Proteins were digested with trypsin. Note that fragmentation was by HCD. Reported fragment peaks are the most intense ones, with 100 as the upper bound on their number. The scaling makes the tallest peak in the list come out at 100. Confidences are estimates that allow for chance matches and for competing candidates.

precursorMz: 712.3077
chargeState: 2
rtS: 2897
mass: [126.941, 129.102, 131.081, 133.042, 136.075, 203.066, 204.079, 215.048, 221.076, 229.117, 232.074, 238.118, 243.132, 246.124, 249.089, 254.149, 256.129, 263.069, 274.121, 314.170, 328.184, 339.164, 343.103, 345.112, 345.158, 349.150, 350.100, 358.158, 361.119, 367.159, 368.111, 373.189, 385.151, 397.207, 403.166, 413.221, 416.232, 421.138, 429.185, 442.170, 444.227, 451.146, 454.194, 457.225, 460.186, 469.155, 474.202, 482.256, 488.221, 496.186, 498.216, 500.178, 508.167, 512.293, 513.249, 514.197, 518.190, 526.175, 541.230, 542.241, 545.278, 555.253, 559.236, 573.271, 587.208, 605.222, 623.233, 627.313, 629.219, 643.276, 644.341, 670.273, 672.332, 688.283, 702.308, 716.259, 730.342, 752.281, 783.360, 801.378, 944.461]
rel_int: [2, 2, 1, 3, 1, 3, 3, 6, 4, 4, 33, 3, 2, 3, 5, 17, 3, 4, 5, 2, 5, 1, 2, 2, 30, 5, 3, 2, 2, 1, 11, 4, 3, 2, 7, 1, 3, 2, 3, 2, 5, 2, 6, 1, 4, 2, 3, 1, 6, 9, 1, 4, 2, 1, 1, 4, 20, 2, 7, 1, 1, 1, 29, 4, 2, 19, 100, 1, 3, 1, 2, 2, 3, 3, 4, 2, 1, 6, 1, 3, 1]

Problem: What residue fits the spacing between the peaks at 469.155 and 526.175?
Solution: Spacing 57.020 -> glycine (G), residue mass 57.021.

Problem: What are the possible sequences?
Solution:
#1 AC(+57.02)LVDLEPGTM(+15.99)DS (very strong, 99%)

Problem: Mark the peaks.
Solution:
| m/z | ion |
|---|---|
| 133.042 | imm. C(cam) |
| 203.066 | y(2)-H2O |
| 204.079 | a(2) |
| 221.076 | y(2) |
| 229.117 | int(DL) |
| 232.074 | b(2) |
| 238.118 | int(PGT-H2O) |
| 243.132 | int(LE) |
| 246.124 | int(C(+57.02)L-CO) |
| 249.089 | int(TM(+15.99)) |
| 256.129 | int(PGT) |
| 263.069 | int(M(+15.99)D) |
| 274.121 | int(C(+57.02)L) |
| 328.184 | int(LVD) |
| 345.158 | b(3) |
| 350.100 | y(3)-H2O |
| 358.158 | int(DLE) |
| 368.111 | y(3) |
| 373.189 | int(C(+57.02)LV) |
| 397.207 | int(LEPG) |
| 403.166 | int(PGTM(+15.99)) |
| 416.232 | a(4) |
| 421.138 | int(GTM(+15.99)D) |
| 444.227 | b(4) |
| 451.146 | y(4)-H2O |
| 457.225 | int(VDLE) |
| 469.155 | y(4) |
| 508.167 | y(5)-H2O |
| 518.190 | int(PGTM(+15.99)D) |
| 526.175 | y(5) |
| 559.236 | y(6)-CH4SO |
| 605.222 | y(6)-H2O |
| 623.233 | y(6) |
| 644.341 | a(6) |
| 672.332 | b(6) |
| 752.281 | y(7) |
| 783.360 | b(7)-H2O |
| 801.378 | b(7) |

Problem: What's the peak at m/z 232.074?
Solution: m/z 232.074 is identified as b(2), representing the first 2 residues (AC), charge 1+.